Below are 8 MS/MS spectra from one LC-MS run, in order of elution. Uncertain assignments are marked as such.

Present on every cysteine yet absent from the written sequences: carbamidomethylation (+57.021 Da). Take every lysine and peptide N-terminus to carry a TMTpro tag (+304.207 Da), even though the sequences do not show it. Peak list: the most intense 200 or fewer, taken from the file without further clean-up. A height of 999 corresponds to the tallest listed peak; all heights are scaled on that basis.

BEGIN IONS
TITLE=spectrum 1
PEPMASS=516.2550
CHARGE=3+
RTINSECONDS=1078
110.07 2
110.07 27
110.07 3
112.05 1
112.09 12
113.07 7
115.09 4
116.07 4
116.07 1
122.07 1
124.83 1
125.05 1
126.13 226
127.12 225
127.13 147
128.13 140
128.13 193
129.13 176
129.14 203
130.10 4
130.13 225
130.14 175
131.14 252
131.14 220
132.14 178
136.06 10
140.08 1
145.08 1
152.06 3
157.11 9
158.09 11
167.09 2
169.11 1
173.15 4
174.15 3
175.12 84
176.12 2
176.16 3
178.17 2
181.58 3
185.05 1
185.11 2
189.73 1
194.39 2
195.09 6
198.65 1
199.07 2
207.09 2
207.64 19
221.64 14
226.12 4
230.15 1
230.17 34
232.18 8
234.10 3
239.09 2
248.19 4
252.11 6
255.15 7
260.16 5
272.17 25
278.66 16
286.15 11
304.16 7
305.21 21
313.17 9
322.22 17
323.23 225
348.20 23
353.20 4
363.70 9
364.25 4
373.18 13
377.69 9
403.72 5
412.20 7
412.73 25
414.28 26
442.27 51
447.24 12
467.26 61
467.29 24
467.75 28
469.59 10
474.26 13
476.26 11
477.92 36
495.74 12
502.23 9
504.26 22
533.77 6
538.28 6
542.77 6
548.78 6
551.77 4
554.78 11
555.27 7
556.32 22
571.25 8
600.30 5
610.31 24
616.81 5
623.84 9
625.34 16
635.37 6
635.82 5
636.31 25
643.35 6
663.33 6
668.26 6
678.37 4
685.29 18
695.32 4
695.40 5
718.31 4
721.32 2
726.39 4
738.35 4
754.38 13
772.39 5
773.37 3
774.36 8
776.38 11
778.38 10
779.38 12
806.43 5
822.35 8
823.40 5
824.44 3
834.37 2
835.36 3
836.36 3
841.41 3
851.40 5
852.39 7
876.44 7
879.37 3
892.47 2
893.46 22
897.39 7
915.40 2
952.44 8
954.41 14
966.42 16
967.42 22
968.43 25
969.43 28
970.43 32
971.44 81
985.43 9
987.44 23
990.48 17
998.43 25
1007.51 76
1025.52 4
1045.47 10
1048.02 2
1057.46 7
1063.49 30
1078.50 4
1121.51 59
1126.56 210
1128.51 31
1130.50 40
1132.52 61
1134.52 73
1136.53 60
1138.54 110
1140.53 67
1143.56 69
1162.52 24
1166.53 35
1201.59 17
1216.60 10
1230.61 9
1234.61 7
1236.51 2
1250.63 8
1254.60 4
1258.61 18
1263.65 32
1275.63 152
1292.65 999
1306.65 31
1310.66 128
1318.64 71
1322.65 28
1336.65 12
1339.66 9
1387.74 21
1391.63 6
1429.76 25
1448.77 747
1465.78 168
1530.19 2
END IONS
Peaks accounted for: -
Rank 1: no peptide assigned

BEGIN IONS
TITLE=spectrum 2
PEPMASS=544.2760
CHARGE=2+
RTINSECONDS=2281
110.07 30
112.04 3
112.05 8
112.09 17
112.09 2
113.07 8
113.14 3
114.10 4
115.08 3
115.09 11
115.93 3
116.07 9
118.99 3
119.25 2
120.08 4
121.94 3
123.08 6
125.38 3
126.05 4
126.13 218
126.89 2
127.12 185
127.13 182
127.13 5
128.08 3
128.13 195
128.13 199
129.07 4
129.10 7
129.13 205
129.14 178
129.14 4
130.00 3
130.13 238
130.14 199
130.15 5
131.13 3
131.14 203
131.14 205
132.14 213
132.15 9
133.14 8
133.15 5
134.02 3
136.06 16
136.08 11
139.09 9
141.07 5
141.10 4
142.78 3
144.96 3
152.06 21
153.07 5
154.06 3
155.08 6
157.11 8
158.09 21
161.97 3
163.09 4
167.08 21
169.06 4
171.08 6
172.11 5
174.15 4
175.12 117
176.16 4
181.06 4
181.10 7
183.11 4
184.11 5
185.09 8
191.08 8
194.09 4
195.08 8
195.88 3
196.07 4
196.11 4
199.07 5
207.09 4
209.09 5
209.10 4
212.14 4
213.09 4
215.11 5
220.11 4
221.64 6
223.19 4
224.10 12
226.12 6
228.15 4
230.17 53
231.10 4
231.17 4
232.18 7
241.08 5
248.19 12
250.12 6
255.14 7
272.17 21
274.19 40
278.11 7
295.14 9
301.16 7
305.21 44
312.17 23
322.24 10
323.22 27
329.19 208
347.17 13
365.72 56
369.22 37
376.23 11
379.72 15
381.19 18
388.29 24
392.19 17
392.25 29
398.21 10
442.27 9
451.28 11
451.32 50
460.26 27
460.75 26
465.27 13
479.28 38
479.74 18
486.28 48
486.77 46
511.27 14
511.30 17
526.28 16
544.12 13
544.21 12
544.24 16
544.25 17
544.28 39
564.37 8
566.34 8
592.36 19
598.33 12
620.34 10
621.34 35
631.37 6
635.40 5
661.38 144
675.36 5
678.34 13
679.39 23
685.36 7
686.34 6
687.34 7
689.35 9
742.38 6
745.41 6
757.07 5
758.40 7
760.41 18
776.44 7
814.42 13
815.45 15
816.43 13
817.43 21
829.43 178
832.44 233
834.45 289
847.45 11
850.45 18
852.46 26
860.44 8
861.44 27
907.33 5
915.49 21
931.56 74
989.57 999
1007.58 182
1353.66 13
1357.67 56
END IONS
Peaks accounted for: -
Rank 1: no reliable match

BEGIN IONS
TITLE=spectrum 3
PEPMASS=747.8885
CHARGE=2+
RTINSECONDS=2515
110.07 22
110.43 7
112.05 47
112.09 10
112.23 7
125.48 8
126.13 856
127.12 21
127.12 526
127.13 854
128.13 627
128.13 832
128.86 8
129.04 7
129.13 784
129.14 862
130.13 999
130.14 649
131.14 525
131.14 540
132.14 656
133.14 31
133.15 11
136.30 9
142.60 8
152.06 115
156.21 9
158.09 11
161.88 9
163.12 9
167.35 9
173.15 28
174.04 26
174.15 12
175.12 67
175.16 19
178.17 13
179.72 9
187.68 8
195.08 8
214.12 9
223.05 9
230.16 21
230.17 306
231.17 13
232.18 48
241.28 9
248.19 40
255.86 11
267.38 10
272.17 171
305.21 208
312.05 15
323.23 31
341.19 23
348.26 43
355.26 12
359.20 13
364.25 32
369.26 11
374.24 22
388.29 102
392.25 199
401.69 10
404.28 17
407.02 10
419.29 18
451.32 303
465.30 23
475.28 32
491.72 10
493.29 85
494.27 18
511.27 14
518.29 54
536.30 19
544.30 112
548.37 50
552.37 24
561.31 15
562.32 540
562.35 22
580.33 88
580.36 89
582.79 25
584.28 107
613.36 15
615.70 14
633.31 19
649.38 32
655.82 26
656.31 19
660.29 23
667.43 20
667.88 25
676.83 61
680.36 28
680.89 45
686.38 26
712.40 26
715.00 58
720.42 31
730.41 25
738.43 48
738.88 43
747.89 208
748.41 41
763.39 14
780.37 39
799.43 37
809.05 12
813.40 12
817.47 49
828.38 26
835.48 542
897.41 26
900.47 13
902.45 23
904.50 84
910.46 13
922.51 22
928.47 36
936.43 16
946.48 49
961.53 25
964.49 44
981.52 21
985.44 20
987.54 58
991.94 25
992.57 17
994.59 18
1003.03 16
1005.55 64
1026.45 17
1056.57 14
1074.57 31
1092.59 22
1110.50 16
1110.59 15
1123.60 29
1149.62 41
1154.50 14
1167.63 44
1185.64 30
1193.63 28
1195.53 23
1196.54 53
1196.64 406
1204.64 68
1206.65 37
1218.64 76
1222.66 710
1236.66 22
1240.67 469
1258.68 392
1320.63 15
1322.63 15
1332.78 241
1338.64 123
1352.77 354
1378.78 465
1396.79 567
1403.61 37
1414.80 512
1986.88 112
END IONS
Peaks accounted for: tag reporter (130.13) | tag reporter (129.14) | tag reporter (126.13) | tag reporter (127.13) | tag reporter (128.13) | tag reporter (129.13) | tag reporter (132.14) | tag reporter (130.14) | tag reporter (128.13) | y5 (835.48) | b3-H3PO4 (562.32) | tag reporter (131.14) | tag reporter (127.12) | tag reporter (131.14) | y1 (451.32) | precursor++ (747.89) | whole tag (305.21) | b1 (392.25) | b2 (493.29) | y6-H3PO4 (904.50) | y7-H3PO4 (1005.55) | y2 (548.37) | y5-H2O (817.47) | b7-H3PO4 (946.48) | precursor-H2O++ (738.88) | b2-H2O (475.28) | a1 (364.25) | tag reporter (133.14) | a2 (465.30) | b3 (660.29) | tag reporter (127.12) | b7-H2O (1026.45) | tag reporter (133.15)
Rank 1: STS[+79.9663]TDAPK [possible, 40%]; or STST[+79.9663]DAPK [unlikely, 15%]; or other [possible, 45%]

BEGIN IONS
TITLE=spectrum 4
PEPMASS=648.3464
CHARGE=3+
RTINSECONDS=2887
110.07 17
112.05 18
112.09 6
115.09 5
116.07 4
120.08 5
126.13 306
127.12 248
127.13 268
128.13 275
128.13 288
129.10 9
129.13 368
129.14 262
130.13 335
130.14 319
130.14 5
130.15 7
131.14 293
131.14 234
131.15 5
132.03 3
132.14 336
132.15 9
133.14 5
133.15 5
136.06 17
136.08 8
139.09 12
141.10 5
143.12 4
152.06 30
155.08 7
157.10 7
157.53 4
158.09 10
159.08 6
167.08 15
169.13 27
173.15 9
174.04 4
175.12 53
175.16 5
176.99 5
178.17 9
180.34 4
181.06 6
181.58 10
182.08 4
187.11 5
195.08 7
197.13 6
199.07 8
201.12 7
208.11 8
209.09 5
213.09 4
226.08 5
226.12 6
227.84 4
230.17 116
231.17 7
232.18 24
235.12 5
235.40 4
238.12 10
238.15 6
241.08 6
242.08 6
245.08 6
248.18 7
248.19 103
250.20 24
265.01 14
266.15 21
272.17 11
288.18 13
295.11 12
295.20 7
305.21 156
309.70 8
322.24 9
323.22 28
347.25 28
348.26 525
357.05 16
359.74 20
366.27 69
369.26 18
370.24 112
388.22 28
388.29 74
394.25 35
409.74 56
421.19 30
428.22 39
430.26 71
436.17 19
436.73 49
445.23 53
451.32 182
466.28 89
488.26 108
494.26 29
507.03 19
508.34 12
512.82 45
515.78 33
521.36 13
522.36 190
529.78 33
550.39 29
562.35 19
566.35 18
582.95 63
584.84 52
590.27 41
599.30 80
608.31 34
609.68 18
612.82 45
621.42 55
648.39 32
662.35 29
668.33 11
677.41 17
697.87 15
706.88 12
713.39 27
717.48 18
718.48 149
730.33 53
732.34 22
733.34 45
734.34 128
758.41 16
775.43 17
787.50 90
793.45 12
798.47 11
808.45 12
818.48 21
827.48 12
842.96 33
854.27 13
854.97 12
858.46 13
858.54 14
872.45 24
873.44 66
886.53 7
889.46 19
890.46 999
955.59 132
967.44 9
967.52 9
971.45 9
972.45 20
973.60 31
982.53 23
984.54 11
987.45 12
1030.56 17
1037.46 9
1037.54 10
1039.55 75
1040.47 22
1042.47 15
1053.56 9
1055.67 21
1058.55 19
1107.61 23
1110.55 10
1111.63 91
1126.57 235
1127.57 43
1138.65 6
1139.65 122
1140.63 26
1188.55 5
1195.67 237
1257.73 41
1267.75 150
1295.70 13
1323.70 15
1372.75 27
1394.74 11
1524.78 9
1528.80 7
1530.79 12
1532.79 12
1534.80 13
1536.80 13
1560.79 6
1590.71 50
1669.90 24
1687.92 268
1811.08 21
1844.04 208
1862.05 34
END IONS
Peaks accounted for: -
Rank 1: no reliable match

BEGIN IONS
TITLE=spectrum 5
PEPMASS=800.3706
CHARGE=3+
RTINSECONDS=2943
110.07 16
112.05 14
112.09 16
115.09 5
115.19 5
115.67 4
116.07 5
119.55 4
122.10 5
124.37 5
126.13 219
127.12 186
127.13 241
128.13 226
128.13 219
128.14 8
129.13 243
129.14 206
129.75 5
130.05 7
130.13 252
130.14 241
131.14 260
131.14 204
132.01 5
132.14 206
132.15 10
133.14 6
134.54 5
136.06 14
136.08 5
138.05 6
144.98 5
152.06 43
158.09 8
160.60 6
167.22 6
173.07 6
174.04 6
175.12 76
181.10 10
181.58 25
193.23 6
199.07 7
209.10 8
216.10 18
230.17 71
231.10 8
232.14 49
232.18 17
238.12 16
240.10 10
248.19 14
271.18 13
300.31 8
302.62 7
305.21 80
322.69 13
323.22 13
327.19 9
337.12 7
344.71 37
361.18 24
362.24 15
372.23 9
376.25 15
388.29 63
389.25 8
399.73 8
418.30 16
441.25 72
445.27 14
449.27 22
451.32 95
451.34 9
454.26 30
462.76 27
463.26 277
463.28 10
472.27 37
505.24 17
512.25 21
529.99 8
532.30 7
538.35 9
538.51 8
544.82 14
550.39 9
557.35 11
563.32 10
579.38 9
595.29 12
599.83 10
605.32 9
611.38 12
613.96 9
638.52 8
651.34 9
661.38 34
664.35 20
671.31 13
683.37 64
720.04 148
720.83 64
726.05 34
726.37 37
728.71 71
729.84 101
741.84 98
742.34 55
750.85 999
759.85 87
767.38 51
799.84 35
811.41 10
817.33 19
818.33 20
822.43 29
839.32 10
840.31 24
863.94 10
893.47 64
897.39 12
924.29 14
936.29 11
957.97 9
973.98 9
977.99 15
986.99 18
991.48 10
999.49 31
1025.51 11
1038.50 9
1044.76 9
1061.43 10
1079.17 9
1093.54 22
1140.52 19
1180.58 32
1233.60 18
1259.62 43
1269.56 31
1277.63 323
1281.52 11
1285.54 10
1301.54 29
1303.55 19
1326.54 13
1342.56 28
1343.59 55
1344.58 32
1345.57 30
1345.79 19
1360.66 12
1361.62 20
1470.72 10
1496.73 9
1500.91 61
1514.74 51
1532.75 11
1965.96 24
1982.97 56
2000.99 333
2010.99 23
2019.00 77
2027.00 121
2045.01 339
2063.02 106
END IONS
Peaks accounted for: -
Rank 1: none found

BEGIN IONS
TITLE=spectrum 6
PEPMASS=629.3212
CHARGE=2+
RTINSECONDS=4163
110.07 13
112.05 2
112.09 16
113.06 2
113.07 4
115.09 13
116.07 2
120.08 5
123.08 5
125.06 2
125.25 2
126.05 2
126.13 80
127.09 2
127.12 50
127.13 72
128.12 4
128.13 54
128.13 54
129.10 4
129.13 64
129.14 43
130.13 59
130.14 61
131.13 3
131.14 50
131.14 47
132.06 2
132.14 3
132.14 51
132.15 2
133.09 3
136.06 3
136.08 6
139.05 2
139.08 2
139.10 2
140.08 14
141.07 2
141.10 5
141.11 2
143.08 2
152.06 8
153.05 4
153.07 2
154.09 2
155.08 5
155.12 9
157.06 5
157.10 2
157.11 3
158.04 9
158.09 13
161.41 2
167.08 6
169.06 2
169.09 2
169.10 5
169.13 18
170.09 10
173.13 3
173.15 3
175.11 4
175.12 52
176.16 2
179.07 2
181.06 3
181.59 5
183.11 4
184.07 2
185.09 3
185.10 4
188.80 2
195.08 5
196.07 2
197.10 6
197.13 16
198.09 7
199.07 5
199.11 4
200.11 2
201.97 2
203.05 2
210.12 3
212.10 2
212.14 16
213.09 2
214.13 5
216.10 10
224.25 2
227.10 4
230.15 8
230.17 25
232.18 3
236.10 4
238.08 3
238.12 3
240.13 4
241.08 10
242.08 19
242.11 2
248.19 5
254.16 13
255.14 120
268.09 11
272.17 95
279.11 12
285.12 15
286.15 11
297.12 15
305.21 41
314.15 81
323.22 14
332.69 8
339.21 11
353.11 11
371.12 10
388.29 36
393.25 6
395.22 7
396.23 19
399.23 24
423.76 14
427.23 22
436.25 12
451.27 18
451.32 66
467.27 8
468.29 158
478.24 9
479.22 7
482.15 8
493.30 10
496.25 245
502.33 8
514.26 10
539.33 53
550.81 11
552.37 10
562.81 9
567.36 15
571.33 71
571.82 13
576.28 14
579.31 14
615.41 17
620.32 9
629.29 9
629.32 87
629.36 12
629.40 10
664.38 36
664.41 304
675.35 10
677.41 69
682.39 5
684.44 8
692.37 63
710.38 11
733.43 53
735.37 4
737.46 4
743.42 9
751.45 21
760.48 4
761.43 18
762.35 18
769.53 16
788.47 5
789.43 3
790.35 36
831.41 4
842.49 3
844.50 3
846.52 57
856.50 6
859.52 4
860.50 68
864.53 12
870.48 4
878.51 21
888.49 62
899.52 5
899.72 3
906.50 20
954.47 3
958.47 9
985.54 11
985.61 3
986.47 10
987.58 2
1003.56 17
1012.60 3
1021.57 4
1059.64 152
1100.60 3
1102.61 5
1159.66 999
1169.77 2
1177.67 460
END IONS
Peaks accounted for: y4-H3PO4 (468.29) | y2-NH3 (255.14) | y2 (272.17) | precursor++ (629.32) | tag reporter (126.13) | tag reporter (127.13) | tag reporter (129.13) | b3 (692.37) | b5-H3PO4 (888.49) | tag reporter (130.14) | tag reporter (130.13) | tag reporter (128.13) | tag reporter (128.13) | y1 (175.12) | tag reporter (132.14) | tag reporter (131.14) | tag reporter (127.12) | tag reporter (131.14) | tag reporter (129.14) | whole tag (305.21) | a3 (664.38) | Imm-R-NH3 (112.09) | y2-H2O (254.16) | y1-NH3 (158.09) | b6-H3PO4 (985.54) | b3-NH3 (675.35) | b5 (986.47) | a5 (958.47) | precursor-H2O++ (620.32) | tag reporter (128.12) | y1-H2O (157.11) | tag reporter (131.13) | tag reporter (132.14) | tag reporter (132.15)
Rank 1: CVQT[+79.9663]IPR [possible, 40%]; or other [possible, 60%]

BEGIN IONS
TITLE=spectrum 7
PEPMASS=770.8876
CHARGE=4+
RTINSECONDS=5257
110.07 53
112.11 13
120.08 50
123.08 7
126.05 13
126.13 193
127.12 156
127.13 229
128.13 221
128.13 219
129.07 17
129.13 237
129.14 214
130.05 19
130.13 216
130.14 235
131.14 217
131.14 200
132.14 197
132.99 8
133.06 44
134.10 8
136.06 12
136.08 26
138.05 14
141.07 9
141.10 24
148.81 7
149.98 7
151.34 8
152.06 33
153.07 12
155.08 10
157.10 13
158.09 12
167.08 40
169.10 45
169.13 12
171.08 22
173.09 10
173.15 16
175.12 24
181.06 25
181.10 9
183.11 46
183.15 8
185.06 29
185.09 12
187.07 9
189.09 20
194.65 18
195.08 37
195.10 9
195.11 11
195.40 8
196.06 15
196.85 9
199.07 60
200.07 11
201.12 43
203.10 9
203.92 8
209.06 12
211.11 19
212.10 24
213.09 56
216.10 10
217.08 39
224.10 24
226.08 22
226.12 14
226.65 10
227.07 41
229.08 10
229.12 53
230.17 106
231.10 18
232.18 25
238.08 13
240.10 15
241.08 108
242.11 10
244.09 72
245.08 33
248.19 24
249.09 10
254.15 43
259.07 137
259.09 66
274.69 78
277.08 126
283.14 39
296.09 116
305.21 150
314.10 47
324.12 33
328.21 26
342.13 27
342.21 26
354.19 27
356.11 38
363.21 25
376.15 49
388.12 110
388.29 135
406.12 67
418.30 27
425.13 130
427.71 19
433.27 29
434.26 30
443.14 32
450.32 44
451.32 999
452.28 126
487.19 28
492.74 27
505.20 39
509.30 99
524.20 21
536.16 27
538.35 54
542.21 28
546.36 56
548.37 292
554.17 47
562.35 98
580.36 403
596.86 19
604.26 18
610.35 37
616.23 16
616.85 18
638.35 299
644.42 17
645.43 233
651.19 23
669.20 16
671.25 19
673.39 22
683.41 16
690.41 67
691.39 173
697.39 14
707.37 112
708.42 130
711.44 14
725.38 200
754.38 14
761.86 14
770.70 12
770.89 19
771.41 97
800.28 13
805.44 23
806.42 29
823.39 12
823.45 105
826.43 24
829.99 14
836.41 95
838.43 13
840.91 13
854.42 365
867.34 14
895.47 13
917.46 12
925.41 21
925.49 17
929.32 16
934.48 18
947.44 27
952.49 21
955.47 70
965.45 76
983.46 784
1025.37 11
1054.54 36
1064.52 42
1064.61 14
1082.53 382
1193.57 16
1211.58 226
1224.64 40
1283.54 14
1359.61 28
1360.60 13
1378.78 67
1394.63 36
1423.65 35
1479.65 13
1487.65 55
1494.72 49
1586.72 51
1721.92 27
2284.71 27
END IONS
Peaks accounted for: -
Rank 1: no reliable match

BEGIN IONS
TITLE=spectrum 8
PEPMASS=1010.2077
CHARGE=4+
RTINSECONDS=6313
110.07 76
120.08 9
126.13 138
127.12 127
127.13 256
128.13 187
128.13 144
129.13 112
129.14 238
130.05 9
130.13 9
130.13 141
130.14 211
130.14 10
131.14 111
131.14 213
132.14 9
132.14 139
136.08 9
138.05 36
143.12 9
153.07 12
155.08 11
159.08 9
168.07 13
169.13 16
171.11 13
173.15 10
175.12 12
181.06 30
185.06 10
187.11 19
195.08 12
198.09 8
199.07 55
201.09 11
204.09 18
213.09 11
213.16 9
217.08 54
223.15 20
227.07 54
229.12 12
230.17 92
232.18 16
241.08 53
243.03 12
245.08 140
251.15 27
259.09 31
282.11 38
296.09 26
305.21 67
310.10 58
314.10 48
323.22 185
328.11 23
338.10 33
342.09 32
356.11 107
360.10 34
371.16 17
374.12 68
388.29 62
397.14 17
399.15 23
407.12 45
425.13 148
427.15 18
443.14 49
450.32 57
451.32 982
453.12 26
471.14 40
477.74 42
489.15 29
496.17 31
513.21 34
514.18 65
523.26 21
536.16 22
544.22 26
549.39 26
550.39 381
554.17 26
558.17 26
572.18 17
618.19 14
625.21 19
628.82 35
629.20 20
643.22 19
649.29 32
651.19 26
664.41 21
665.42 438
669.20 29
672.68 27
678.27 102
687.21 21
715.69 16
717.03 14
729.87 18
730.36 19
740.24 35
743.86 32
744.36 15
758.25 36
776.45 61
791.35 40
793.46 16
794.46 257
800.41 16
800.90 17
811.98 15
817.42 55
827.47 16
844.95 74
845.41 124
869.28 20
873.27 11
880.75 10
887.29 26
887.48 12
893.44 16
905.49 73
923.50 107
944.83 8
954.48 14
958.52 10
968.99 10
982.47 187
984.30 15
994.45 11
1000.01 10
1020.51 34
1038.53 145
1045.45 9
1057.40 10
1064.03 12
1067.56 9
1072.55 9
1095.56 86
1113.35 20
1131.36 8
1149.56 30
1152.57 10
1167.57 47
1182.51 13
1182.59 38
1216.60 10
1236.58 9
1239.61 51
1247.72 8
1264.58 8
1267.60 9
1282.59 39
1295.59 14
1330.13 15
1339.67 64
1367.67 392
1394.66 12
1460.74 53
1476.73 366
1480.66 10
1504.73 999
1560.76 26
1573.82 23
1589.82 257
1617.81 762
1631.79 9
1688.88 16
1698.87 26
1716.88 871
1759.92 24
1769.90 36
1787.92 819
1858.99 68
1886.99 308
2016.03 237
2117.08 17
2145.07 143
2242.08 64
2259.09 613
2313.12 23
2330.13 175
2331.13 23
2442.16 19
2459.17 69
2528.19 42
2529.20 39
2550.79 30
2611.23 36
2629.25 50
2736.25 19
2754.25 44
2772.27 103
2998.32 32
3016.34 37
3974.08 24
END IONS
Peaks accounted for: -
Rank 1: not identified

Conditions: Sample: Mus musculus. Recorded for this sample: material: chondrocytes; extract: phosphopeptide enriched (Fe-NTA); fraction: 04. Digestion: trypsin. The instrument in this experiment was Orbitrap Fusion Lumos.